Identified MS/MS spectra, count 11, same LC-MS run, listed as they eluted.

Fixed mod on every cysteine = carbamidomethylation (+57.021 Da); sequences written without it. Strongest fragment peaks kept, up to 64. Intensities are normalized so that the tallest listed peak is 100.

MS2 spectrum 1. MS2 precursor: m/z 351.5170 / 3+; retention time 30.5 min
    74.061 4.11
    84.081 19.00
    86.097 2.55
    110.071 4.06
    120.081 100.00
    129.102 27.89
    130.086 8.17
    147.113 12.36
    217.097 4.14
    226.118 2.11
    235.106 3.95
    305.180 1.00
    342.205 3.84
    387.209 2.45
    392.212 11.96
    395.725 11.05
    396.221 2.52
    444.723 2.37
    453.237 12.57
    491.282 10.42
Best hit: FDGNKVSGTK
P(correct): 99%
Not ruled out: none
Modified residues: none
Chemical formula: C45H73N13O16
Explained intensity: 92%
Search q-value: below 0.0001
Identified fragments: 147.113: y1, 74.061: y1(2+), 305.180: y3, 392.212: y4, 491.282: y5, 395.725: y8(2+), 453.237: y9(2+), 129.102: y1-H2O, 130.086: y1-NH3, 387.209: y8-NH3(2+), 444.723: y9-NH3(2+), 235.106: a2, 84.081: imm(K-NH3), 120.081: imm(F)

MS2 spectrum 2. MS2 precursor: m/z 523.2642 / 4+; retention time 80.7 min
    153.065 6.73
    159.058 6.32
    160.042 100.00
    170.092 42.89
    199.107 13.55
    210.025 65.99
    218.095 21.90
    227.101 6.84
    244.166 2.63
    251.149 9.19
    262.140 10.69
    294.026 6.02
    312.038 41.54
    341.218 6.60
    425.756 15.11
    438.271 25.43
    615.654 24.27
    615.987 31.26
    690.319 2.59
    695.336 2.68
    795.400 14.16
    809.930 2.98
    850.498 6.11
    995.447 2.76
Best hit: NMPEGPYKADHPLTTPPPK
P(correct): 90%
Not ruled out: none
Modified residues: none
Chemical formula: C94H144N24O28S
Explained intensity: 29%
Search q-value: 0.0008
Identified fragments: 244.166: y2, 341.218: y3, 438.271: y4, 850.498: y8, 425.756: y8(2+), 809.930: y15(2+), 615.654: y17(3+), 218.095: a2, 615.987: y17(3+) isotope

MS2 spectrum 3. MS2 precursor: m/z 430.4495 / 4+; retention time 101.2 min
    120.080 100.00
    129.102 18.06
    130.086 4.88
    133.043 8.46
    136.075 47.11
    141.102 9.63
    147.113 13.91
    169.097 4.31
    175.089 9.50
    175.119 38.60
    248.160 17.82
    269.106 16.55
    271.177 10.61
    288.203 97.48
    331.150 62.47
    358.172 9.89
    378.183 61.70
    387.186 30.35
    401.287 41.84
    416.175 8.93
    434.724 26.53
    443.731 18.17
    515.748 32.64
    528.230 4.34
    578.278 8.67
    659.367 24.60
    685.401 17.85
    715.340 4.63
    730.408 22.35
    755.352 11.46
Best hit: FMHCLPAFHNSETK
P(correct): 90%
Not ruled out: none
Modified residues: only the fixed ones
Chemical formula: C76H111N21O21S2
Explained intensity: 29%
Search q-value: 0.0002
Identified fragments: 147.113: y1, 248.160: y2, 578.278: y5, 715.340: y6, 358.172: y6(2+), 515.748: y9(2+), 416.175: b3, 129.102: y1-H2O, 130.086: y1-NH3, 120.080: imm(F), 133.043: imm(C(cam))

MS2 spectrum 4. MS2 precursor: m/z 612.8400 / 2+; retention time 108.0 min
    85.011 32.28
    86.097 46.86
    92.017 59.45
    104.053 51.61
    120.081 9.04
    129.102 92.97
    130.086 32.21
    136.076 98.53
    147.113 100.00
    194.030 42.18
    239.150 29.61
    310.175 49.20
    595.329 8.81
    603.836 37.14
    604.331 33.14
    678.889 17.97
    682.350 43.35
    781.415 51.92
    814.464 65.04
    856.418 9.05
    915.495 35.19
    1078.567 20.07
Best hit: VRIPFGSGTYK
P(correct): 90%
Not ruled out: none
Modified residues: none
Chemical formula: C57H89N15O15
Explained intensity: 61%
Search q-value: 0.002
Identified fragments: 147.113: y1, 310.175: y2, 856.418: y8, 915.495: b9, 1078.567: b10, 129.102: y1-H2O, 130.086: y1-NH3, 239.150: b2-NH3, 603.836: p-H2O(2+), 604.331: p-NH3(2+), 86.097: imm(L/I), 120.081: imm(F), 136.076: imm(Y)

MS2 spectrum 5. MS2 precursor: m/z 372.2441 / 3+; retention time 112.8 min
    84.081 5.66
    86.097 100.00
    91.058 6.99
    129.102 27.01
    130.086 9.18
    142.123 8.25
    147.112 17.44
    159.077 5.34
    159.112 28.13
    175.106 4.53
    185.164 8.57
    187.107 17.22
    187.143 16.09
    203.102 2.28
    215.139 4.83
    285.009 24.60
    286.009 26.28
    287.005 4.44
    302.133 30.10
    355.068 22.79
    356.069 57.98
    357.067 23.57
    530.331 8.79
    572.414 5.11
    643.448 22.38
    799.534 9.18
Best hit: LTTGVAALLKK
P(correct): 99%
Not ruled out: none
Modified residues: none
Chemical formula: C51H95N13O14
Explained intensity: 44%
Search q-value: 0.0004
Identified fragments: 147.112: y1, 572.414: y5, 643.448: y6, 799.534: y8, 215.139: b2, 129.102: y1-H2O, 130.086: y1-NH3, 187.143: a2, 84.081: imm(K-NH3), 86.097: imm(L/I)

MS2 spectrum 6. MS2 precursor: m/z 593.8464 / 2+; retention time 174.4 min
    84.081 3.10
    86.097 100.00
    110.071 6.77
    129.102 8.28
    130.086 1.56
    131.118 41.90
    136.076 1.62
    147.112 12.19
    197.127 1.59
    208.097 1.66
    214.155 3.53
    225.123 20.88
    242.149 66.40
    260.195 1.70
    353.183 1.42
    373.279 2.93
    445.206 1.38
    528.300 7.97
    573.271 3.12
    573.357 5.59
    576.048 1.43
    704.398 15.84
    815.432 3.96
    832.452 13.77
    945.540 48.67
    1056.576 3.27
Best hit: LQLQMAELIK
P(correct): 99%
Not ruled out: none
Modified residues: none
Chemical formula: C53H95N13O15S
Explained intensity: 84%
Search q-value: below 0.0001
Identified fragments: 147.112: y1, 260.195: y2, 373.279: y3, 573.357: y5, 704.398: y6, 832.452: y7, 945.540: y8, 242.149: b2, 129.102: y1-H2O, 130.086: y1-NH3, 815.432: y7-NH3, 1056.576: y9-NH3, 528.300: y9-H2O(2+), 225.123: b2-NH3, 214.155: a2, 445.206: MAEL internal, 84.081: imm(K-NH3), 86.097: imm(L/I)

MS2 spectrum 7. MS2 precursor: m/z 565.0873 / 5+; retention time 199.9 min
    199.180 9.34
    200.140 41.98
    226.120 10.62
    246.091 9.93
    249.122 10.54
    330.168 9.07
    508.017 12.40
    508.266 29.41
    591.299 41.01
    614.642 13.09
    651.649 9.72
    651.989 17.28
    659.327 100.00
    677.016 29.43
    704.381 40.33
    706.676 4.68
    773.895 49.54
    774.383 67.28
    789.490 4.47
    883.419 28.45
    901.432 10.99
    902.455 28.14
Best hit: KMLSMLFETGHPWLTFKDPCNLR
P(correct): 90%
Not ruled out: none
Modified residues: only the fixed ones
Chemical formula: C128H197N33O33S3
Explained intensity: 51%
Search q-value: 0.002
Identified fragments: 659.327: y5, 330.168: y5(2+), 902.455: y7, 773.895: y12(2+), 614.642: y15(3+), 706.676: y17(3+), 591.299: b5, 704.381: b6, 249.122: TF internal

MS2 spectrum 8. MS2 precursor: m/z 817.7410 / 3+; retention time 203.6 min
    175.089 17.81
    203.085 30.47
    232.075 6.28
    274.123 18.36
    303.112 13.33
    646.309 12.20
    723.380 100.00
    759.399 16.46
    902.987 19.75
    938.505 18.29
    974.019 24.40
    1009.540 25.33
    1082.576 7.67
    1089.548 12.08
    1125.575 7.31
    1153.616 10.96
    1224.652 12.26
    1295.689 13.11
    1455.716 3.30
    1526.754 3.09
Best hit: MAACAAAGIDADRIILDPGFGFAK
P(correct): 90%
Not ruled out: none
Modified residues: only the fixed ones
Chemical formula: C108H171N29O32S2
Explained intensity: 77%
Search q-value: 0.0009
Identified fragments: 723.380: y7, 902.987: y17(2+), 938.505: y18(2+), 974.019: y19(2+), 1009.540: y20(2+), 1089.548: y21(2+), 203.085: b2, 274.123: b3, 175.089: a2, 232.075: AC internal, 303.112: AAC internal

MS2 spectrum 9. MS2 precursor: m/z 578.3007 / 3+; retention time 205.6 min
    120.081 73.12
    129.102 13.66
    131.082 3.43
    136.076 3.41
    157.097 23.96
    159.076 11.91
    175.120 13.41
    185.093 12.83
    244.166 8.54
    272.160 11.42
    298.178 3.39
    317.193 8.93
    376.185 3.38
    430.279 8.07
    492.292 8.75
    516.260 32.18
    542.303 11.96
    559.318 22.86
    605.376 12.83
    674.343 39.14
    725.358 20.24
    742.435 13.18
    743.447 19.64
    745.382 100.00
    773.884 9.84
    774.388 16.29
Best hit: SALFEVNNIADEIAAR
P(correct): 99%
Not ruled out: none
Modified residues: none
Chemical formula: C75H121N21O26
Explained intensity: 60%
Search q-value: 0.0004
Identified fragments: 175.120: y1, 317.193: y3, 430.279: y4, 559.318: y5, 674.343: y6, 745.382: y7, 159.076: b2, 272.160: b3, 131.082: a2, 244.166: a3, 376.185: FEV internal, 120.081: imm(F)

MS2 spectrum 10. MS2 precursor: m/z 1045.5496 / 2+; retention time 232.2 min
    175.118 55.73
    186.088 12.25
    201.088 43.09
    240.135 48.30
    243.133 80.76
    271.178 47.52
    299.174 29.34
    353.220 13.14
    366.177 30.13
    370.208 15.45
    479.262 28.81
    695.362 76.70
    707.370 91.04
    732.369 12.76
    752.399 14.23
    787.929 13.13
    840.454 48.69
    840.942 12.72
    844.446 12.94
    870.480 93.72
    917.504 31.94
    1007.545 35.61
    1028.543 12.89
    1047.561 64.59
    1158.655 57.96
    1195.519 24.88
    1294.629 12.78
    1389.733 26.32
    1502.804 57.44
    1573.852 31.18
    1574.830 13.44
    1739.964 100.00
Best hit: EVHILDPIQLCALAGGAIEA
P(correct): 90%
Not ruled out: none
Modified residues: only the fixed ones
Chemical formula: C92H152N24O29S
Explained intensity: 50%
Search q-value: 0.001
Identified fragments: 366.177: b3, 479.262: b4, 707.370: b6, 917.504: b8, 1158.655: b10, 1389.733: b12, 695.362: b12(2+), 1502.804: b13, 1573.852: b14, 844.446: b16(2+), 201.088: y2-H2O, 1028.543: b9-NH3, 186.088: AGG internal, 243.133: IE internal, 299.174: LAGG internal

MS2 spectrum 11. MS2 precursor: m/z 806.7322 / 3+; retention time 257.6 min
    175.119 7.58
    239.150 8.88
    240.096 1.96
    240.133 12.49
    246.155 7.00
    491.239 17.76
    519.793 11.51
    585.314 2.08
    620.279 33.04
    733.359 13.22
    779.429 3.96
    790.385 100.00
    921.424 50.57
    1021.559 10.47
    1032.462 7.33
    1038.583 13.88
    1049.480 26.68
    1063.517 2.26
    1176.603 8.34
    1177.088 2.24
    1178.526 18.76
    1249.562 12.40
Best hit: QKPITDLLEMAEQMGIENMAR
P(correct): 99%
Not ruled out: none
Modified residues: none
Chemical formula: C101H172N28O34S3
Explained intensity: 96%
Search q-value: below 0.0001
Identified fragments: 175.119: y1, 246.155: y2, 491.239: y4, 620.279: y5, 733.359: y6, 790.385: y7, 921.424: y8, 1049.480: y9, 1178.526: y10, 1249.562: y11, 1038.583: b9, 519.793: b9(2+), 585.314: b10(2+), 1032.462: y9-NH3, 239.150: b2-H2O, 240.133: b2-NH3, 779.429: b7-NH3, 1021.559: b9-NH3

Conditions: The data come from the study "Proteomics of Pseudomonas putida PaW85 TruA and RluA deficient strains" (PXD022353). Material from Pseudomonas putida KT2440 was analysed. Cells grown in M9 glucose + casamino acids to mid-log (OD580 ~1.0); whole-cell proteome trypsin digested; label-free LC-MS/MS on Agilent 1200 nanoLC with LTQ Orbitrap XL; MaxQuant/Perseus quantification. Sample conditions: strain: PaW85 (KT2440 isogenic); material: whole cells; genotype: wild type; medium: M9 glucose + casamino acids; time: mid-log phase. Protease for the digest: trypsin. MS/MS acquired on LTQ Orbitrap XL.